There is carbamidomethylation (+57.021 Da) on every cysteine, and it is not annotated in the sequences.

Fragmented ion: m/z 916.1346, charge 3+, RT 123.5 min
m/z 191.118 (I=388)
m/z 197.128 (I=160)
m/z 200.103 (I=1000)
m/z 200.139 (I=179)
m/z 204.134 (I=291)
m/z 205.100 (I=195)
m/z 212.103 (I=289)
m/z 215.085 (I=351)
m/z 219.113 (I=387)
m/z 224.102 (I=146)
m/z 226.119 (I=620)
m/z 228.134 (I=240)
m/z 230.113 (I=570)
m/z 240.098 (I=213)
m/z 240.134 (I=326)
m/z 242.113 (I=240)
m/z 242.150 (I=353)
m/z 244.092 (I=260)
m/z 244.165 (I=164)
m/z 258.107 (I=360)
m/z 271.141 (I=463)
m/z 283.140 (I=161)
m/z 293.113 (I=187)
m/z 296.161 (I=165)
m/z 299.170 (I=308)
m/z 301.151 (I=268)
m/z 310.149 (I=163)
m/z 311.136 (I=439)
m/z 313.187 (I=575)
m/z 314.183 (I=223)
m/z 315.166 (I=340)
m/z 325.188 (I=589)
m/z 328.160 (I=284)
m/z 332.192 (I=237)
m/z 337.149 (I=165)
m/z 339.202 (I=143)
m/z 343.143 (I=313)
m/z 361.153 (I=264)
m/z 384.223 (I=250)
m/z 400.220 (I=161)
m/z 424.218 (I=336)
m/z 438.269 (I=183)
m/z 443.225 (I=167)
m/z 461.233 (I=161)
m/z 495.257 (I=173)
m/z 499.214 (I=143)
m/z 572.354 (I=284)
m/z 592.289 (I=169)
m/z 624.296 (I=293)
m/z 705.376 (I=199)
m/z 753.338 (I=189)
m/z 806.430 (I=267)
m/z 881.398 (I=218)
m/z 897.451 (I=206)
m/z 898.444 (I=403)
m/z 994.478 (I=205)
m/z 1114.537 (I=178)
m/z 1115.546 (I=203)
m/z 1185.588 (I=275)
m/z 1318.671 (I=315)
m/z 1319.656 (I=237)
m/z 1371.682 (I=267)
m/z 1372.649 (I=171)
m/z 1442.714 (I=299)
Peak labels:
191.118	a2
219.113	b2
592.289	y6
705.376	y7
806.430	y8
1114.537	y11
1115.546	y11 M+1
1185.588	y12
1371.682	y13
1442.714	y14
Potential peptides: {"FATGTGEAATGLQVAWAGNHTLASASEK": "90%"}
Elemental formula: C119H184N34O41 | Mass error: +16.8 ppm | Bond coverage: 8 of 27 | Observed mass: 2745.382 Da | Residues whose order the peaks leave open: F1-A2, T3-V14, G18-H20, A23-K28
Apparently also in the isolation window: MTQAQLAQAINEKPQVIQEYEQGK, 3+, precursor 915.80. Ions: y2 204.134, y3 332.192, b3 361.153, y4 461.233, y5 624.296, y6 753.338, y7 881.398, y11 1318.671

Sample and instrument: Sample source (organism): Chlamydomonas reinhardtii. The digestion used trypsin. Instrument used: Q Exactive HF. Fragmentation used: HCD.